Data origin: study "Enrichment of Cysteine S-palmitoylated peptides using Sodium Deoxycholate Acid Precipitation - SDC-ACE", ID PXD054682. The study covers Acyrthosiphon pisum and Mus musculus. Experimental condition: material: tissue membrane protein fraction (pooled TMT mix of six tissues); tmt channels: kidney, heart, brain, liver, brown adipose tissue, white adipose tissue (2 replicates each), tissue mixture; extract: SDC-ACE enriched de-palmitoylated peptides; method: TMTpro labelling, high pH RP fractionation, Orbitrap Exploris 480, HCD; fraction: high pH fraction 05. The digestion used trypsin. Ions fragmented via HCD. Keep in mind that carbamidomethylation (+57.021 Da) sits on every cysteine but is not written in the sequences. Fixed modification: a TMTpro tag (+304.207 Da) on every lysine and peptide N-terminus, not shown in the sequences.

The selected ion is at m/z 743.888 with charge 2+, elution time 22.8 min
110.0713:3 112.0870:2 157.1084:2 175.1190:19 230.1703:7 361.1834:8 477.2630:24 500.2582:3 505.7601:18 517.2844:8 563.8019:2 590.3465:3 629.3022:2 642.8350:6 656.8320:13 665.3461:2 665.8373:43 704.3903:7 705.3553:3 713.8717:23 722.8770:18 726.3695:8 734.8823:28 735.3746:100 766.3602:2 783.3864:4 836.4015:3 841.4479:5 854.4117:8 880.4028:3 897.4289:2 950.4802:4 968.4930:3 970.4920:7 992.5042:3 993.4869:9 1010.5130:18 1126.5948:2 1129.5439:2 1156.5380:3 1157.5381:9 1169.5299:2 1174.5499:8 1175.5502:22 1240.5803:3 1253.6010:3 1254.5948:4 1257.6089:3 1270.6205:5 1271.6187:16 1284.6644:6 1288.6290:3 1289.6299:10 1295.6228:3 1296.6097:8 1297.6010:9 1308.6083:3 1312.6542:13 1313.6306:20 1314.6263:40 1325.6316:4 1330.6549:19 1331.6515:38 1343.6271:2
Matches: {"GDINHERGER": "99%"}
Modifications: only the fixed ones
Elemental formula: C54[13C]7H100N20[15N]2O21
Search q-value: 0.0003
Organism: Mus musculus
Precursor neutral mass: 1485.761 Da
Stretches of unproven order: G1-D2, G8-E9
Annotated peaks:
ion	m/z
H immonium	110.07
R-NH3 immonium	112.09
y1-H2O	157.11
y1	175.12
y3	361.18
b2	477.26
y4-NH3	500.26
y8 2+	505.76
y4	517.28
b7 2+	563.80
b3	590.35
y5-NH3	629.30
b9 2+	656.83
b4	704.39
parent-H2O 2+	734.88
parent-NH3 2+	735.37
y6-NH3	766.36
y6	783.39
b5	841.45
y7-NH3	880.40
y7	897.43
b6	970.49
y8-H2O	992.50
y8-NH3	993.49
y8	1010.51
b7	1126.59
a9	1284.66
b9-NH3	1295.62
b9	1312.65